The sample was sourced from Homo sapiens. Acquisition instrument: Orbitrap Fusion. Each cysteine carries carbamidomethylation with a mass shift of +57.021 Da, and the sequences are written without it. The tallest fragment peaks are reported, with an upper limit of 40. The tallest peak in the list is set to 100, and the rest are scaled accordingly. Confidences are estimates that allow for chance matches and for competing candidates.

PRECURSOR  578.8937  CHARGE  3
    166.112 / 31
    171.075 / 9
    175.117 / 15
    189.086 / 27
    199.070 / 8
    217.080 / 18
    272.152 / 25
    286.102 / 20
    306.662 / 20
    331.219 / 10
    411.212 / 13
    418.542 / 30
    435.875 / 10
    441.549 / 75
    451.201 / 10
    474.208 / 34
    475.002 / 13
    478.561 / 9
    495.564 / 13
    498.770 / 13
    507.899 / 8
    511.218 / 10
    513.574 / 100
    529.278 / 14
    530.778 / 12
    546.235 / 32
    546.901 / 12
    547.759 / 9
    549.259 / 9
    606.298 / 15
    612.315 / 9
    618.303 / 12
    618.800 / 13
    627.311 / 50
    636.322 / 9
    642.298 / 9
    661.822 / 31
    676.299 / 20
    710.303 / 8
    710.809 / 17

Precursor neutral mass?
1733.659 Da, the result of (m/z minus 1.00728) times 3.

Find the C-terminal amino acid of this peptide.
R = arginine.

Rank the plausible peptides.
SES[Phospho]PCLRDS[Phospho]PDRR 0.98

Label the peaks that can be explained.
y2^2 166.112 | y1 175.117 | a2 189.086 | b2-H2O 199.070 | b2 217.080 | y4^2 272.152 | b3-H3PO4 286.102 | y5-H3PO4^2 306.662 | y2 331.219 | y10^3 451.201 | y8-H3PO4^2 498.770 | precursor-H3PO4^3 546.235 | y8^2 547.759 | y5-H3PO4 612.315 | y10-H3PO4^2 627.311 | internal-PCLRD 642.298 | y10^2 676.299 | y5 710.303 | y11-H3PO4^2 710.809